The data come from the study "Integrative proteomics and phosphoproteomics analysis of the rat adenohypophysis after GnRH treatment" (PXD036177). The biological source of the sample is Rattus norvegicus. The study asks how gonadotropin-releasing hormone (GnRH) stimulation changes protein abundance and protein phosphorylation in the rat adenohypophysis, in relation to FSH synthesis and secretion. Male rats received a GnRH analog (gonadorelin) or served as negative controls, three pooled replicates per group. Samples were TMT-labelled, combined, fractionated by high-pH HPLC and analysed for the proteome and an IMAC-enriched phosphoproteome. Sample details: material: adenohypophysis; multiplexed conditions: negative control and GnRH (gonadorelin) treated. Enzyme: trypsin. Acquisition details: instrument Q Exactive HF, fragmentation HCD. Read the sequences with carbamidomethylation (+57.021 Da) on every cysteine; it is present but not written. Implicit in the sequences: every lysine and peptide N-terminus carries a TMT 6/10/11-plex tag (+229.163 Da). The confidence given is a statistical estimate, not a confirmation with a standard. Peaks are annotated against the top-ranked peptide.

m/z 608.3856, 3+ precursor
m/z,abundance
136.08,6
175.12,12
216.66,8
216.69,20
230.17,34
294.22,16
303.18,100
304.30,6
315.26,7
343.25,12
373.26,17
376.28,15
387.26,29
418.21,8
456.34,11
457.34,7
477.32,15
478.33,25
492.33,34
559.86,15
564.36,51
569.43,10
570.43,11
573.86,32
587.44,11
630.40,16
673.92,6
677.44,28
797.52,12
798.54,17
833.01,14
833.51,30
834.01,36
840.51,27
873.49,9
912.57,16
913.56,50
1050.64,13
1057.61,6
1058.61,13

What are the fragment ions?
- y1 +K, 376.28
- y2 +T, 477.32
- y3 +S, 564.36
- y4 +L, 677.44
- y5 +Y, 840.51
- y7 +PL, 1050.64
- b1++ +K, 294.22
- b2++ +W, 387.26
- b4++ +PL, 492.33
- b5++ +Y, 573.86
- b6++ +L, 630.40
- b7++ +S, 673.92
- imm Y, 136.08
- whole tag, 230.17

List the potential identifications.
KWPLYLSTK - confident

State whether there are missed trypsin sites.
After K1; 1 in total.

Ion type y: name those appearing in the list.
y1, y2, y3, y4, y5 and y7.

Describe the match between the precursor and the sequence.
+1.3 ppm, based on a calculated m/z of 608.3848.